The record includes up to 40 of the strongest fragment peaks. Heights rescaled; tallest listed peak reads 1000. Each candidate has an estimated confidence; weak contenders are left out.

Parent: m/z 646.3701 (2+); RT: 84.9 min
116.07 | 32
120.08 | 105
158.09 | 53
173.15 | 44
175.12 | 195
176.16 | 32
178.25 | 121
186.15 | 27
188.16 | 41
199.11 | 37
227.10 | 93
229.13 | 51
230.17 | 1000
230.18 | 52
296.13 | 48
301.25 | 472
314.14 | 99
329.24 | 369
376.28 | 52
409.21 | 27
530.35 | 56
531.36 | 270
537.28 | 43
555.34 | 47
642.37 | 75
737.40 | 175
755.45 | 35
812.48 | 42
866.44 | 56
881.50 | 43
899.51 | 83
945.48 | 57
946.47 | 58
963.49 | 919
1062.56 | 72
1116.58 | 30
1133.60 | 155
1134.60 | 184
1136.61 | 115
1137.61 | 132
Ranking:
1. (tmt)-VPESLGSFAR: high
PTMs: a TMT 6/10/11-plex tag on the N-terminus
Calculated mass: 1290.7135 Da
Precursor mass error: +9.4 ppm
Bond coverage: 8 of 9
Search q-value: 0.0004
Protein match: GTP cyclohydrolase 1 type 2 homolog (Dhaf_4214, B8FTX9)
Residues: 258-267
Protein's organism: Desulfitobacterium hafniense
Precursor neutral mass: 1290.726 Da
Order not fixed by the main ion series: F8-A9
Fragment ions:
m/z 175.12: y1
m/z 537.28: y5
m/z 737.40: y7
m/z 866.44: y8
m/z 963.49: y9
m/z 329.24: b1
m/z 555.34: b3
m/z 642.37: b4
m/z 755.45: b5
m/z 812.48: b6
m/z 899.51: b7
m/z 158.09: y1-NH3
m/z 229.13: y2-NH3
m/z 945.48: y9-H2O
m/z 946.47: y9-NH3
m/z 881.50: b7-H2O
m/z 301.25: a1
m/z 199.11: PE-CO internal
m/z 227.10: PE internal
m/z 296.13: PES-H2O internal
m/z 314.14: PES internal
m/z 120.08: Imm-F
m/z 230.17: cleaved tag

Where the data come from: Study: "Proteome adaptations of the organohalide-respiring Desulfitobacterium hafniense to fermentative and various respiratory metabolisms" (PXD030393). Species of origin: Desulfitobacterium hafniense DCB-2. Conditions of this sample: strain: DCB-2; material: cells; extract: OFF-Gel peptide fraction; fraction: 06. Protein digestion was performed with trypsin. The peptide ions were fragmented by HCD; the mass spectrometer was Orbitrap Fusion Lumos.